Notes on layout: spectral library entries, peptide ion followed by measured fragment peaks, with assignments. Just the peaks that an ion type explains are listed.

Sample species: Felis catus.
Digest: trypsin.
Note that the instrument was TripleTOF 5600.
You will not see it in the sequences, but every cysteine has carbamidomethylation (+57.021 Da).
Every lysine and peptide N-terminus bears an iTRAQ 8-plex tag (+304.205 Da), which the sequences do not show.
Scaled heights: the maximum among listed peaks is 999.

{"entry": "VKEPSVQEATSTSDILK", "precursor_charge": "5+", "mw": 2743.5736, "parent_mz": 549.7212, "mz_values": [305.210, 357.176, 376.282, 391.146, 404.287, 412.216, 418.801, 451.315, 564.399, 566.346, 612.296, 677.488, 788.953, 792.514, 836.562, 879.536, 937.623, 965.625, 980.583, 1062.659, 1121.706, 1149.699, 1220.777, 1230.763, 1248.764, 1376.833, 1487.849, 1505.855], "intensity_values": [234, 38, 53, 40, 193, 49, 91, 999, 407, 167, 38, 38, 46, 55, 105, 43, 107, 421, 44, 53, 97, 198, 101, 38, 109, 160, 40, 136], "annotation": ["intact tag", "VQE internal", "a1", "STSD internal", "b1", "PSVQ internal", "b2++", "y1", "y2", "b5-H2O++", "PSVQEA internal", "y3", "b9++", "y4", "b2", "y5", "a3", "b3", "y6", "b4", "a5", "b5", "a6", "b6-H2O", "b6", "b7", "b8-H2O", "b8"]}
Confidence: 99%

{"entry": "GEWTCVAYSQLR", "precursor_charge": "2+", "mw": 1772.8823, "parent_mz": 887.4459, "mz_values": [136.078, 158.094, 175.117, 271.177, 305.216, 362.234, 463.283, 486.266, 491.284, 503.290, 649.360, 666.365, 677.353, 737.386, 760.400, 778.407, 836.471, 878.456, 878.943, 938.450, 996.488, 1037.511, 1097.539, 1108.549, 1271.603, 1283.630, 1358.636, 1412.671, 1468.668, 1469.689], "intensity_values": [30, 23, 106, 30, 27, 108, 80, 29, 129, 51, 73, 30, 31, 107, 20, 42, 52, 26, 33, 61, 107, 36, 163, 93, 43, 205, 23, 62, 22, 999], "annotation": ["immonium Y", "y1-NH3", "y1", "y2-NH3", "intact tag", "b1", "a2", "y4-NH3", "b2", "y4", "a3", "y5", "b3", "y6", "b4-H2O", "b4", "y7", "precursor-H2O++", "precursor-NH3++", "b5", "y8", "b6", "y9", "b7", "b8", "y10", "b9", "y11", "b10-H2O", "b10-NH3"]}
Confidence: 99%

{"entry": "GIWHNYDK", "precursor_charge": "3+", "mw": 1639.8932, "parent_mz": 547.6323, "mz_values": [110.071, 136.075, 159.091, 305.211, 362.232, 447.319, 451.314, 456.754, 475.311, 529.289, 566.343, 633.390, 661.388, 729.405, 798.457, 843.435], "intensity_values": [761, 131, 352, 140, 999, 406, 274, 89, 859, 104, 137, 227, 284, 77, 93, 80], "annotation": ["immonium H", "immonium Y", "immonium W", "intact tag", "b1", "a2", "y1", "b5++", "b2", "b6-H2O++", "y2", "a3", "b3", "y3", "b4", "y4"]}
Confidence: 99%

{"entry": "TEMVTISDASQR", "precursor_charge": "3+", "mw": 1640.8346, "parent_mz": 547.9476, "mz_values": [104.050, 175.117, 201.123, 286.152, 303.177, 305.210, 406.255, 443.236, 461.251, 507.306, 517.283, 535.304, 576.279, 638.357, 648.327, 663.300, 666.339, 765.407, 776.380, 848.439, 866.477, 877.439], "intensity_values": [65, 341, 107, 159, 50, 99, 89, 56, 380, 204, 235, 999, 171, 129, 76, 568, 553, 58, 147, 175, 47, 200], "annotation": ["immonium M", "y1", "VT internal", "y2-NH3", "y2", "intact tag", "b1", "y4-H2O", "y4", "a2", "b2-H2O", "b2", "y5", "a3", "b3-H2O", "y6", "b3", "b4", "y7", "b5-H2O", "b5", "y8"]}
Confidence: 99%